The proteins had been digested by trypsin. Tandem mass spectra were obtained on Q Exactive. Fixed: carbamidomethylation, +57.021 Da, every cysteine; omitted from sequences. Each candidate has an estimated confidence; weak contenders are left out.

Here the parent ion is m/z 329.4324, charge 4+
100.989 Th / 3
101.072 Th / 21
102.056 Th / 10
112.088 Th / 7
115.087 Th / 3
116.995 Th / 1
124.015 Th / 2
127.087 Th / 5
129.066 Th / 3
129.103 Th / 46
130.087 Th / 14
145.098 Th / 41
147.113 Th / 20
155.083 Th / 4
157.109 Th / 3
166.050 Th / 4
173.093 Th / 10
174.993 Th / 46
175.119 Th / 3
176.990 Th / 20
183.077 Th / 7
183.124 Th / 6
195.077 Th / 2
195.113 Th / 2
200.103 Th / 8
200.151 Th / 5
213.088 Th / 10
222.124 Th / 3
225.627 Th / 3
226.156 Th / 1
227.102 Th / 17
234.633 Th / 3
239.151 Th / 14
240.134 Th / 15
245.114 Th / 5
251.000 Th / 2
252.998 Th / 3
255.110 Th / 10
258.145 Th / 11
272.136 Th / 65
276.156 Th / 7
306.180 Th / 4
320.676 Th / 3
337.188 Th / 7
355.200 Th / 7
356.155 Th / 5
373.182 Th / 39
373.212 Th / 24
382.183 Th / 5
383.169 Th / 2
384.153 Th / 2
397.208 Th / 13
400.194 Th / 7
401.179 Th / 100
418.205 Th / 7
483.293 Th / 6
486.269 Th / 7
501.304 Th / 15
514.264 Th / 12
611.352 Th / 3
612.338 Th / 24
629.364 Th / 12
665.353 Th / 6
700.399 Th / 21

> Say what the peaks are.
147.113 is y_1 +K, 276.156 is y_2 +E, 373.212 is y_3 +P, 501.304 is y_4 +K, 629.364 is y_5 +Q, 700.399 is y_6 +A, 272.136 is b_2 +RD, 401.179 is b_3 +E, 514.264 is b_4 +I, 129.103 is y_1-H2O, 130.087 is y_1-NH3, 258.145 is y_2-H2O, 355.200 is y_3-H2O, 483.293 is y_4-H2O, 611.352 is y_5-H2O, 612.338 is y_5-NH3, 306.180 is y_5-H2O++, 255.110 is b_2-NH3, 383.169 is b_3-H2O, 384.153 is b_3-NH3, 373.182 is a_3, 486.269 is a_4, 145.098 is int TA-CO, 155.083 is int TA-H2O, 173.093 is int TA, 200.103 is int AQ, 226.156 is int KP, 227.102 is int PE, 101.072 is imm. Q, 102.056 is imm. E, 112.088 is imm. R-NH3

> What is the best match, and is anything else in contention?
{"RDEITAQKPEK": "confident"}

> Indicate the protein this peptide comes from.
Large ribosomal subunit protein uL2 (rplB, A0A0B7GXP4, Treponema phagedenis), residues 21 to 31; the same sequence is also encoded elsewhere (other genes: 1).

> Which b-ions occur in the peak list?
b2, b3 and b4.